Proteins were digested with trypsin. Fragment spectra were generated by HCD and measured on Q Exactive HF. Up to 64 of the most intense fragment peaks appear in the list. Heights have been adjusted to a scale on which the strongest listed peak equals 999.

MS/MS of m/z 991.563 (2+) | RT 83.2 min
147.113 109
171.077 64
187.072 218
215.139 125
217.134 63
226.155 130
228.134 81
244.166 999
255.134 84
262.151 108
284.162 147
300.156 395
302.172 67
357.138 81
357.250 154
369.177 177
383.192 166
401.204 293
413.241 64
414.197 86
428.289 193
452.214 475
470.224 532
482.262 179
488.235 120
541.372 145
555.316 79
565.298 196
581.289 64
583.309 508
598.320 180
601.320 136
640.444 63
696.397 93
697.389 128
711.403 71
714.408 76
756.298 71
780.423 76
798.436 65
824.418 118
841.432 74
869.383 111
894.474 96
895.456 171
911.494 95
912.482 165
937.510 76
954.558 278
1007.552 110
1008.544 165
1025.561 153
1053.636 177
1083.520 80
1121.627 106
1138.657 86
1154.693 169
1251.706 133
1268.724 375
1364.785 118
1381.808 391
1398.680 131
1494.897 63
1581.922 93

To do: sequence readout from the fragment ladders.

For the precursor at m/z 991.563 in charge state 2+, the neutral mass is 1981.111 Da.

y ions read from the C-terminal end; the starting point is water plus a proton (19.018):
y1 147.113: +128.095 = K
y2 244.166: +97.053 = P
y3 357.250: +113.084 = L/I
y4 428.289: +71.039 = A
y5 541.372: +113.083 = L/I
y6 640.444: +99.072 = V
y 954.558: +314.114 = residues not identified by this step
y 1053.636: +99.078 = V
y 1268.724: +215.088 = a gap, perhaps N + T, or Q + S
y 1381.808: +113.084 = L/I
y 1494.897: +113.089 = L/I
y 1581.922: +87.025 = S
Remaining mass between the last y ion and MH+: 400.20 = residues not identified by this step

The b-ion series, read from the N-terminus, with a start of 1.007 (one proton):
b 187.072: +186.065 = a gap, perhaps W, or A + D, or E + G
b 300.156: +113.084 = L/I
b 401.204: +101.048 = T
b 488.235: +87.031 = S
b 601.320: +113.085 = L/I
b 714.408: +113.088 = L/I

Sequence with mass gaps: <gap 186.065>LTSLL<gap 215.088>V<gap 314.114>VLALPK. Leu and Ile weigh the same, so both are written L.

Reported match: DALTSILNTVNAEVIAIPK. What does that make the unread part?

Gap 186.065 -> DA (186.064)
Gap 215.088 -> NT (215.091)
Gap 314.114 -> NAE (314.123)
Peptide mass: 1981.110 Da (calculated).

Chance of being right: 0.99
Annotation:
147.113	y1
187.072	b2
215.139	internal LT
226.155	y2-H2O
228.134	internal LN
244.166	y2
284.162	internal LTS-H2O
300.156	b3
302.172	internal LTS
357.250	y3
383.192	b4-H2O
401.204	b4
413.241	internal AEVI
414.197	internal VNAE
428.289	y4
470.224	b5-H2O
488.235	b5
541.372	y5
583.309	b6-H2O
601.320	b6
640.444	y6
696.397	b7-H2O
714.408	b7
954.558	y9
1053.636	y10
1251.706	y12-NH3
1268.724	y12
1364.785	y13-NH3
1381.808	y13
1494.897	y14
1581.922	y15